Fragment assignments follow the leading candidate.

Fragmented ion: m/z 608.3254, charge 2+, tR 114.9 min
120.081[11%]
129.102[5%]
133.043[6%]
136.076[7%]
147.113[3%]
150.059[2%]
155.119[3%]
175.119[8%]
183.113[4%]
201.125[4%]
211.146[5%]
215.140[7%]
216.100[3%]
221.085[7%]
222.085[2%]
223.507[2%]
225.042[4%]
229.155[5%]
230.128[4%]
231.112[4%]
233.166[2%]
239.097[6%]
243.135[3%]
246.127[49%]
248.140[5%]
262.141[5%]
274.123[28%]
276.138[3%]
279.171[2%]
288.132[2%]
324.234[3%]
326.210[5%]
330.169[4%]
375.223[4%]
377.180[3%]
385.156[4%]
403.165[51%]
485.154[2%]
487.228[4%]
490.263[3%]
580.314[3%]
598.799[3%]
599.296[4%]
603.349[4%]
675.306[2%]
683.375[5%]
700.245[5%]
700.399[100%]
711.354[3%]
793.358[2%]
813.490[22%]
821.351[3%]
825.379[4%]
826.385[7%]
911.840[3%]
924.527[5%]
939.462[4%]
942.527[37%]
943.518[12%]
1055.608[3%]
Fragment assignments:
a1: 133.043
y1: 175.119
int LS-H2O: 183.113
int LS: 201.125
int IP: 211.146
int LE-CO: 215.140
int LE: 243.135
a2: 246.127
b2: 274.123
y3: 377.180
b3-H2O: 385.156
b3: 403.165
y4: 490.263
y5: 603.349
y6-NH3: 683.375
y6: 700.399
y7: 813.490
y8: 942.527
y9: 1055.608
Peptide matches:
- C(+57.02)LEIPILSDR - confident
Calculated mass: 1214.6329 Da
Matched intensity: 67%
Cleavages seen: 8 of 9
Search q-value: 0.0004
Order not fixed by the main ion series: S8-D9

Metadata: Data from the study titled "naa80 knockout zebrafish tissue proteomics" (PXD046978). organism=Danio rerio. Conditions of this sample: material: gut; genotype: wild type. enzyme=trypsin. The instrument was Orbitrap Exploris 480, and the fragmentation method was HCD.